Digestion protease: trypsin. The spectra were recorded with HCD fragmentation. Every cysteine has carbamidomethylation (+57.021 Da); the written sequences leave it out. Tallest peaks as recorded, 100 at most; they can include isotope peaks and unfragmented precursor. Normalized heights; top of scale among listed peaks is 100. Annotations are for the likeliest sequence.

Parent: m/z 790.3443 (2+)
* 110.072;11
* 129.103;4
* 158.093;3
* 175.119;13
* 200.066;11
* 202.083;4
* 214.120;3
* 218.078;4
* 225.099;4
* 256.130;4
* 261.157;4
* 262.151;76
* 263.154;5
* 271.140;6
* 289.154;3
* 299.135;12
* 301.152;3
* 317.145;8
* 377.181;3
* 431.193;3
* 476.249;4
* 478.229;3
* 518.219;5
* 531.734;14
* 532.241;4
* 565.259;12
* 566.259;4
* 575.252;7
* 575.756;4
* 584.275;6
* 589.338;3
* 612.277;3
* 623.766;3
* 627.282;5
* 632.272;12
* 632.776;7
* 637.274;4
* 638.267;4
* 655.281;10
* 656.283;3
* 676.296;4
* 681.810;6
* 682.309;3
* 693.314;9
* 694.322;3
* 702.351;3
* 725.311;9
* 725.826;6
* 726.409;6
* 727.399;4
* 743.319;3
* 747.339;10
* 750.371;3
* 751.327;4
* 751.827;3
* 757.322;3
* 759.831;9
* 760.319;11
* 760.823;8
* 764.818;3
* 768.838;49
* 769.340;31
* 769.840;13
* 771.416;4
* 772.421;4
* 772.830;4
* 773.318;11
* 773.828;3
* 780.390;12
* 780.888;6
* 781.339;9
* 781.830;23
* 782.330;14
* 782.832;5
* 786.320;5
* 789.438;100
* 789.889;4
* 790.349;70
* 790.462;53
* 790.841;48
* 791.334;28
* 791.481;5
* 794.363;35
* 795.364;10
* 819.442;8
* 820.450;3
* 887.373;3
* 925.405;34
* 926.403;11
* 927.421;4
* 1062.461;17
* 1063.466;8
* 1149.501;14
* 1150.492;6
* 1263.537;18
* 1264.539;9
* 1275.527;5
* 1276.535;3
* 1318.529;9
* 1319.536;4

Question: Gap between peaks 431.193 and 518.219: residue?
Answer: They sit 87.026 apart, and that matches serine (S) (residue mass 87.032).

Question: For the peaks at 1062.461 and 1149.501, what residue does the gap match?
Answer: For a gap of 87.040, the match is serine (S), with residue mass 87.032.

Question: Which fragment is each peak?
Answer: 175.119 (y(1)); 262.151 (y(2)); 377.181 (y(3)); 478.229 (y(4)); 565.259 (y(5)); 693.314 (y(6)); 794.363 (y(7)); 925.405 (y(8)); 1062.461 (y(9)); 531.734 (y(9) 2+); 1149.501 (y(10)); 575.252 (y(10) 2+); 1263.537 (y(11)); 632.272 (y(11) 2+); 681.810 (y(12) 2+); 218.078 (b(2)); 317.145 (b(3)); 431.193 (b(4)); 518.219 (b(5)); 655.281 (b(6)); 786.320 (b(7)); 887.373 (b(8)); 1318.529 (b(12)); 158.093 (y(1)-NH3); 676.296 (y(6)-NH3); 623.766 (y(11)-NH3 2+); 200.066 (b(2)-H2O); 299.135 (b(3)-H2O); 637.274 (b(6)-H2O); 289.154 (a(3)); 627.282 (a(6)); 781.339 (precursor-H2O 2+); 781.830 (precursor-NH3 2+); 202.083 (int. NS); 214.120 (int. VN); 225.099 (int. SH); 301.152 (int. SVN); 110.072 (immonium H); 263.154 (y(2) iso1); 532.241 (y(9) 2+ iso1); 566.259 (y(5) iso1); 575.756 (y(10) 2+ iso1); 632.776 (y(11) 2+ iso1); 656.283 (b(6) iso1); 682.309 (y(12) 2+ iso1); 694.322 (y(6) iso1); 782.330 (precursor-NH3 2+ iso1); 782.832 (precursor-NH3 2+ iso2); 795.364 (y(7) iso1); 926.403 (y(8) iso1); 1063.466 (y(9) iso1); 1264.539 (y(11) iso1); 1319.536 (b(12) iso1)

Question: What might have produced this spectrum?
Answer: [Carbamyl]-SSVNSHMTQSTDSR, probability 0.99